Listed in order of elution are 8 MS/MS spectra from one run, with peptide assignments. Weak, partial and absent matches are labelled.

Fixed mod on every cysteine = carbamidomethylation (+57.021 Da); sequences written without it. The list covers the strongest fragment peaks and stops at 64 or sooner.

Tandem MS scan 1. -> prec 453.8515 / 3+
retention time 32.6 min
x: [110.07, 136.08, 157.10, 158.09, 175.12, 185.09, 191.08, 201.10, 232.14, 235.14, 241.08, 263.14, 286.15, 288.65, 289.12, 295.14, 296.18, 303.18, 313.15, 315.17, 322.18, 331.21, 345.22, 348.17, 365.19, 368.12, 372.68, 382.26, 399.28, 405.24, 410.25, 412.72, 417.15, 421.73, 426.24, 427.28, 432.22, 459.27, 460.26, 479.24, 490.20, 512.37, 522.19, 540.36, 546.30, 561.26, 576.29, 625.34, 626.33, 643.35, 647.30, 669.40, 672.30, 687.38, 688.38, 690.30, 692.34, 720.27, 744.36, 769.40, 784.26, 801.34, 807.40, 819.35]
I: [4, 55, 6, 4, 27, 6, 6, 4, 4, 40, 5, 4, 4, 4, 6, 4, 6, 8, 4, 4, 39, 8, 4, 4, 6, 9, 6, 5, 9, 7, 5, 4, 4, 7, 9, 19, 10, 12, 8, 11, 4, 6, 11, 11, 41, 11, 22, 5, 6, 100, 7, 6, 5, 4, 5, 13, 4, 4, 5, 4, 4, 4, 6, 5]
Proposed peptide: DDHPGM[+15.9949]DPNW[+3.9949]R - 90%
Backbone bonds with an ion: 6 of 10
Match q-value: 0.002
From protein: Probable succinate dehydrogenase [iron-sulfur subunit] (Succinic dehydrogenase) (Rv0248c, O53670)
Protein's organism: Mycobacterium tuberculosis
Interpreted peaks:
110.07	imm H
158.09	y(1)-NH3
175.12	y(1)
288.65	y(4)++
348.17	y(2)-NH3
365.19	y(2)
368.12	b(3)
479.24	y(3)
522.19	b(5)
576.29	y(4)
784.26	b(7)

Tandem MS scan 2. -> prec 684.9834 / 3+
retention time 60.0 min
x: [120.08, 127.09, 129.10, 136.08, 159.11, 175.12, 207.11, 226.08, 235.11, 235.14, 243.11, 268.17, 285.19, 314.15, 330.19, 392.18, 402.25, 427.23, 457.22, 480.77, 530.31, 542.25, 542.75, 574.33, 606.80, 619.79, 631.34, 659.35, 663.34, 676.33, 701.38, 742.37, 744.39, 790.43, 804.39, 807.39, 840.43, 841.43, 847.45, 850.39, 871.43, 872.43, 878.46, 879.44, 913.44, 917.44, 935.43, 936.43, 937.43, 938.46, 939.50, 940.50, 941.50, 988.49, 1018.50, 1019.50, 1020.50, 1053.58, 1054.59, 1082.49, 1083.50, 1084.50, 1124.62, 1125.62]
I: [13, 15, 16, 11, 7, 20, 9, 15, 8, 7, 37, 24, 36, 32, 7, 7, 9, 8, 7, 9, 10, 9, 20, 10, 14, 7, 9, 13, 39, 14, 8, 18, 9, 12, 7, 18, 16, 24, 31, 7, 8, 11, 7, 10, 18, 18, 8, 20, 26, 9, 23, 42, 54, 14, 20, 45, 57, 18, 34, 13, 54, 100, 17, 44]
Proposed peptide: DDLSASNM[+15.9949]TIAGGNDGGATLR as its M+1 isotope - 60%
Interpreted peaks:
175.12	y(1)
574.33	y(6)
917.44	y(10)
988.49	y(11)

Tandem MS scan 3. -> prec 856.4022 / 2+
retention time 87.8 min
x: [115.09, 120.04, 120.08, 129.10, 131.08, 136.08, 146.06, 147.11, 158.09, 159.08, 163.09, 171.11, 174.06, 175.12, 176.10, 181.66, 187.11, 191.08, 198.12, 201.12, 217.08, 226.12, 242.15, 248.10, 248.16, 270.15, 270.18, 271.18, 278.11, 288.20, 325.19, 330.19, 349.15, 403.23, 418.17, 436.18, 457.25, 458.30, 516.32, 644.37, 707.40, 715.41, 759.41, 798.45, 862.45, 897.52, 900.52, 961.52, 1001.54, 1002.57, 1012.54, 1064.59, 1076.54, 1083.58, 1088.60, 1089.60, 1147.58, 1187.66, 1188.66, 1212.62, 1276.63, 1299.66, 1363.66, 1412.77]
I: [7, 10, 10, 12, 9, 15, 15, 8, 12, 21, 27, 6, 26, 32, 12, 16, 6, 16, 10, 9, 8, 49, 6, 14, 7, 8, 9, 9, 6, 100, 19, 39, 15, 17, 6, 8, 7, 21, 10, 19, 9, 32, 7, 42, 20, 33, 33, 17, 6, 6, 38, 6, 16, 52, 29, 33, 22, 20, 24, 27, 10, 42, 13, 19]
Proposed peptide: TGW[+3.9949]SEADVM[+15.9949]AQIDLR - 90%
Backbone bonds with an ion: 13 of 14
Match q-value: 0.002
From protein: Adenosine kinase (adoK, P9WID5)
Protein's organism: Mycobacterium tuberculosis
Interpreted peaks:
131.08	a(2)
158.09	y(1)-NH3
159.08	b(2)
175.12	y(1)
271.18	y(2)-NH3
288.20	y(2)
349.15	b(3)
403.23	y(3)
418.17	b(4)-H2O
436.18	b(4)
516.32	y(4)
644.37	y(5)
715.41	y(6)
798.45	y(7)-CH4SO
862.45	y(7)
897.52	y(8)-CH4SO
961.52	y(8)
1012.54	y(9)-CH4SO
1076.54	y(9)
1083.58	y(10)-CH4SO
1147.58	y(10)
1212.62	y(11)-CH4SO
1276.63	y(11)
1299.66	y(12)-CH4SO
1363.66	y(12)

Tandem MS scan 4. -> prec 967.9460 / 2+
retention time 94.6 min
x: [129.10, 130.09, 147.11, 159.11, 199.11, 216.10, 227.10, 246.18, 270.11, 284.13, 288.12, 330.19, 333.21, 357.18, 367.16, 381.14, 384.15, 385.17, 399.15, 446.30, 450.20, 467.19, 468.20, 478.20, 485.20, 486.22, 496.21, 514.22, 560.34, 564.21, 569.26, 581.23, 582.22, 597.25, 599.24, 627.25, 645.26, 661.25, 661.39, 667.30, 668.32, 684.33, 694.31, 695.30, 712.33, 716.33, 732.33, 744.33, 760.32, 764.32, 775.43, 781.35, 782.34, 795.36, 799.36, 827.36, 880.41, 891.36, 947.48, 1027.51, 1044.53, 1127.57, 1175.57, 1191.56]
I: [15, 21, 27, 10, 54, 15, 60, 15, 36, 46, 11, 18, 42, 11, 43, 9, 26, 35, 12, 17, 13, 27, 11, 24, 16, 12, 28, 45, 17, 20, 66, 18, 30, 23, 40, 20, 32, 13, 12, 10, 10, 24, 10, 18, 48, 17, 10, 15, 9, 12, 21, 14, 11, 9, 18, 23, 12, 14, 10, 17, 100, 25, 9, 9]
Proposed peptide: PEGTEMVM[+15.9949]PGDNTNISVK - 90%; else PEGTEM[+15.9949]VMPGDNTNISVK - 5%
Same sequence; the site is what is uncertain.
Backbone bonds with an ion: 15 of 17
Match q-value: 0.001
From protein: Elongation factor Tu (tuf, P9WNN1)
Protein's organism: Mycobacterium tuberculosis
Termini: one end was not made by the enzyme
Interpreted peaks (first sequence):
129.10	y(1)-H2O
130.09	y(1)-NH3
147.11	y(1)
199.11	a(2)
216.10	internal-NT
227.10	b(2)
246.18	y(2)
270.11	internal-PGD
284.13	b(3)
288.12	internal-EGT
333.21	y(3)
357.18	a(4)
367.16	b(4)-H2O
384.15	internal-PGDN
385.17	b(4)
446.30	y(4)
485.20	internal-PGDNT
486.22	a(5)
496.21	b(5)-H2O
514.22	b(5)
560.34	y(5)
599.24	internal-PGDNTN
627.25	b(6)-H2O
645.26	b(6)
661.39	y(6)
716.33	a(7)
744.33	b(7)
775.43	y(7)
827.36	b(8)-CH4SO
891.36	b(8)
947.48	y(9)
1027.51	y(10)-NH3
1044.53	y(10)
1127.57	y(11)-CH4SO
1191.56	y(11)

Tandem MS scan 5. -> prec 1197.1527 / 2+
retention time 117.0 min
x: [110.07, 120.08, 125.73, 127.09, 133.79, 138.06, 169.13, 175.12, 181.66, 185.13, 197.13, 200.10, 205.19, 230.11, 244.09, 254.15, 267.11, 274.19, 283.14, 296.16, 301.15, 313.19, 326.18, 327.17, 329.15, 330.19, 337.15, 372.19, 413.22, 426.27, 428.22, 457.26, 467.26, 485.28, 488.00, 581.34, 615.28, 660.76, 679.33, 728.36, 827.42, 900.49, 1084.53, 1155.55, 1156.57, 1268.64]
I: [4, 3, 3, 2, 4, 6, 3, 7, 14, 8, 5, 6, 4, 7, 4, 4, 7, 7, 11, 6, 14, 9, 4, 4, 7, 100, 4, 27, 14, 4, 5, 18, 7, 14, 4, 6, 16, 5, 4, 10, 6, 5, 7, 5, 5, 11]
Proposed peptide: ATQALLQADLVLAEQVISDHEK as its M+1 isotope - 90%
Backbone bonds with an ion: 10 of 21
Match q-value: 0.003
From protein: Phosphate-specific transport system accessory protein PhoU homolog 2 (phoU2, P9WI95)
Protein's organism: Mycobacterium tuberculosis
Interpreted peaks:
110.07	imm H
283.14	b(3)-H2O
301.15	b(3)
313.19	internal-QAL
329.15	internal-AEQ
372.19	b(4)
413.22	y(3)
426.27	internal-QALL
428.22	internal-LQAD
467.26	b(5)-H2O
485.28	b(5)
581.34	b(6)-NH3
615.28	y(5)
728.36	y(6)
827.42	y(7)
1084.53	y(9)
1155.55	y(10)
1268.64	y(11)

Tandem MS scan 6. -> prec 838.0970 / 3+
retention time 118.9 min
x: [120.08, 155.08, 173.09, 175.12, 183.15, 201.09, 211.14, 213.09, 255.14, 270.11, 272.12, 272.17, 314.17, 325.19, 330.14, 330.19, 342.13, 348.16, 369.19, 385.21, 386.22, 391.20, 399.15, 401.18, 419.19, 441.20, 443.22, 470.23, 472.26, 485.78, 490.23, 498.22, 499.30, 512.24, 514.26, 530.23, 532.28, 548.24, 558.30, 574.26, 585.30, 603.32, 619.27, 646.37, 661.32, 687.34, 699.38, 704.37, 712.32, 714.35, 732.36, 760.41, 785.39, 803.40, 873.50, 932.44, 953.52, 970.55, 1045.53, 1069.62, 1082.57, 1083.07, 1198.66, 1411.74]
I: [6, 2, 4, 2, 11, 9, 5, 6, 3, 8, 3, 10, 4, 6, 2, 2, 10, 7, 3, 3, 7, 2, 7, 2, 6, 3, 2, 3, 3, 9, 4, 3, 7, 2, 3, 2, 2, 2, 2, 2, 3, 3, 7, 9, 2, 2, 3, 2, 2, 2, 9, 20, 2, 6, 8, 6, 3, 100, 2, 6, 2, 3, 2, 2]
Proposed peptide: AEFAAELAELGPDEVPLNFLNPR - 90%
Backbone bonds with an ion: 19 of 22
Interpreted peaks:
120.08	imm F
155.08	internal-GP
173.09	a(2)
175.12	y(1)
183.15	internal-PL-CO
201.09	b(2)
211.14	internal-PL
213.09	internal-PD
255.14	y(2)-NH3
270.11	internal-GPD
272.12	internal-AAE
272.17	y(2)
314.17	internal-AEL
325.19	internal-PLN
330.14	b(3)-H2O
342.13	internal-PDE
348.16	b(3)
369.19	y(3)-NH3
385.21	internal-AAEL
386.22	y(3)
391.20	a(4)
399.15	internal-GPDE
401.18	b(4)-H2O
419.19	b(4)
441.20	internal-PDEV
472.26	internal-PLNF
485.78	y(8)++
490.23	b(5)
499.30	y(4)
619.27	b(6)
646.37	y(5)
699.38	internal-PLNFLN
704.37	a(7)
714.35	b(7)-H2O
732.36	b(7)
760.41	y(6)
785.39	b(8)-H2O
803.40	b(8)
873.50	y(7)
932.44	b(9)
953.52	y(8)-NH3
970.55	y(8)
1045.53	b(10)
1069.62	y(9)
1083.07	y(20)++
1198.66	y(10)

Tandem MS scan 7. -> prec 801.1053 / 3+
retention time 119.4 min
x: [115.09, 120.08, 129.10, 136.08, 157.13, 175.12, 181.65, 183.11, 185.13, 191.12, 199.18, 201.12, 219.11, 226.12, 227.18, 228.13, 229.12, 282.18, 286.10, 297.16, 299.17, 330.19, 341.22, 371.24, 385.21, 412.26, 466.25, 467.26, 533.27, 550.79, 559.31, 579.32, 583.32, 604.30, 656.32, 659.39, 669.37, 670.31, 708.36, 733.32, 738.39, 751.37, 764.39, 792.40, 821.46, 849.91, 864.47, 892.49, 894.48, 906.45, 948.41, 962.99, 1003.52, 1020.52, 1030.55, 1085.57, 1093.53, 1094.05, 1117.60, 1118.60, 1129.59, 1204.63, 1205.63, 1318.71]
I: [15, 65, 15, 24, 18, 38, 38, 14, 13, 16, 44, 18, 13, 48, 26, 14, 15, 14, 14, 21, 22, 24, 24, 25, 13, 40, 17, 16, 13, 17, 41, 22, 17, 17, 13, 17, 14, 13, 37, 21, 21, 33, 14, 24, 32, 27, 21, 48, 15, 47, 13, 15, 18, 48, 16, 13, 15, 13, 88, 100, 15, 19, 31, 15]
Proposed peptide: IINAITETLDLSPQALELTW[+3.9949]R - 85%
Backbone bonds with an ion: 11 of 20
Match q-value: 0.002
From protein: Polyketide synthase-like Pks10 (pks10, P9WPF5)
Protein's organism: Mycobacterium tuberculosis
Interpreted peaks:
175.12	y(1)
199.18	a(2)
227.18	b(2)
297.16	internal-PQA
299.17	internal-INA
341.22	b(3)
412.26	b(4)
466.25	y(3)
550.79	y(9)-NH3++
559.31	y(9)++
579.32	y(4)
708.36	y(5)
821.46	y(6)
892.49	y(7)
1003.52	y(8)-NH3
1117.60	y(9)
1118.60	y(9) isotope
1204.63	y(10)

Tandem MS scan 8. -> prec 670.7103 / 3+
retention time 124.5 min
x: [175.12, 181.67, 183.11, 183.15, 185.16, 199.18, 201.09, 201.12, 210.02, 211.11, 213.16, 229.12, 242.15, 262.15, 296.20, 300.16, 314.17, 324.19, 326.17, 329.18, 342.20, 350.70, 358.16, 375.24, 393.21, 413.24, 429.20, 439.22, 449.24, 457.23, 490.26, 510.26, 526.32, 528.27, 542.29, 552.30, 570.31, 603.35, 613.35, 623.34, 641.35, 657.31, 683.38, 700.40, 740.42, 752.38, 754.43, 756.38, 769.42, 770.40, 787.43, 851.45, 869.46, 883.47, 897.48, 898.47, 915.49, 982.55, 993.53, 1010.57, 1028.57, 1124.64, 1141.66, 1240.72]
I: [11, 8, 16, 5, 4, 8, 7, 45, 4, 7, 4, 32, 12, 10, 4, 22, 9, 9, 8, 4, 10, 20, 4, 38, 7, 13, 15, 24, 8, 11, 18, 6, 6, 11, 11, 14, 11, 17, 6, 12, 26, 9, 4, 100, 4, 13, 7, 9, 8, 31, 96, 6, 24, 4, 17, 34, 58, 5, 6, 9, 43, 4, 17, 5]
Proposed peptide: EVLDLAEVILQSPLDISR - 99%
Backbone bonds with an ion: 16 of 17
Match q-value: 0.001
From protein: Putative diacyglycerol O-acyltransferase Rv2484c (Rv2484c, P9WKB3)
Protein's organism: Mycobacterium tuberculosis
Interpreted peaks:
175.12	y(1)
185.16	internal-VL-CO
201.09	internal-AE
201.12	a(2)
211.11	b(2)-H2O
213.16	internal-VL
229.12	b(2)
242.15	internal-LQ
262.15	y(2)
300.16	internal-DLA
314.17	internal-LAE
324.19	b(3)-H2O
326.17	internal-PLD
329.18	internal-LQS
342.20	b(3)
350.70	y(6)++
375.24	y(3)
413.24	internal-LDLA
429.20	internal-DLAE
439.22	b(4)-H2O
449.24	y(8)-H2O++
457.23	b(4)
490.26	y(4)
552.30	b(5)-H2O
570.31	b(5)
603.35	y(5)
623.34	b(6)-H2O
641.35	b(6)
683.38	y(6)-NH3
700.40	y(6)
752.38	b(7)-H2O
769.42	y(7)-H2O
770.40	b(7)
787.43	y(7)
851.45	b(8)-H2O
869.46	b(8)
897.48	y(8)-H2O
898.47	y(8)-NH3
915.49	y(8)
982.55	b(9)
1010.57	y(9)-H2O
1028.57	y(9)
1141.66	y(10)
1240.72	y(11)

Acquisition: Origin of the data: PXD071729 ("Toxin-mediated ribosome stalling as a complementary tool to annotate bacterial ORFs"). The specimen is from Mycobacterium tuberculosis H37Rv. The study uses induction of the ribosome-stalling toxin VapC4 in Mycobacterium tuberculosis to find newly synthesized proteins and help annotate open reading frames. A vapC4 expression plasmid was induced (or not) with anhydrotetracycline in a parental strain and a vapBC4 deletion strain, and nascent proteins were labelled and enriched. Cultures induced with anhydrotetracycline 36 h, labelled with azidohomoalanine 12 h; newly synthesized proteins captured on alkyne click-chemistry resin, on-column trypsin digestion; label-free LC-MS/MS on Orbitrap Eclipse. Digested with trypsin. The measurements were made on Orbitrap Eclipse.